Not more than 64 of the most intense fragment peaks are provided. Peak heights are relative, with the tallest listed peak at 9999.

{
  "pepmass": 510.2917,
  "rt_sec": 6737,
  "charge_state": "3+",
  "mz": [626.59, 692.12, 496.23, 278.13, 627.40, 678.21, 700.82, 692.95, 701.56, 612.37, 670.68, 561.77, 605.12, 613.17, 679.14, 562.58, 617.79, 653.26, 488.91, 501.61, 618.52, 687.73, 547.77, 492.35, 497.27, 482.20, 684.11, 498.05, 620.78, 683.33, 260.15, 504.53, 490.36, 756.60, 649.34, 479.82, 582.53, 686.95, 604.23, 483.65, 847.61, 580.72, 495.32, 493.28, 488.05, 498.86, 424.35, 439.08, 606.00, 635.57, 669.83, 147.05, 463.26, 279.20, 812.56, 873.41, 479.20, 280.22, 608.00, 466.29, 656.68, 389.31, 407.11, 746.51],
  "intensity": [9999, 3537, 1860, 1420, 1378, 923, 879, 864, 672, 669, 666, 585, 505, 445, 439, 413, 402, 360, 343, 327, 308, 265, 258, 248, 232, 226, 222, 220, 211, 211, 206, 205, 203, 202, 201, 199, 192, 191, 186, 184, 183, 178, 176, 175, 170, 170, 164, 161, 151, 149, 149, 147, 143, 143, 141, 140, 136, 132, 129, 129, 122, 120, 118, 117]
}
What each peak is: 278.13 = y2 | 653.26 = b6 | 561.77 = b10 2+ | 626.59 = b11 2+ | 678.21 = y12-H2O 2+ or y12-NH3 2+ | 692.12 = y5 or b12 2+
Interpretation: [+43.0058]-IGRIVALAREEMK
Chance of being right: 90%
Modified residues: carbamylation on the N-terminus
Neutral mass: 1527.853 Da
Order not fixed by the main ion series: I1-A6, L7-E10, M12-K13

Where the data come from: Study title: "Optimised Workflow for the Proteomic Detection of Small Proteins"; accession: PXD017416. Derived from Bacillus subtilis subsp. subtilis str. 168. Sample conditions: strain: 168 trp+; material: cells; extract: Lys-C digest; method: LTQ Orbitrap Elite, CID. Precursor fragmentation: CID. Fragment m/z values are accurate only to about 0.5.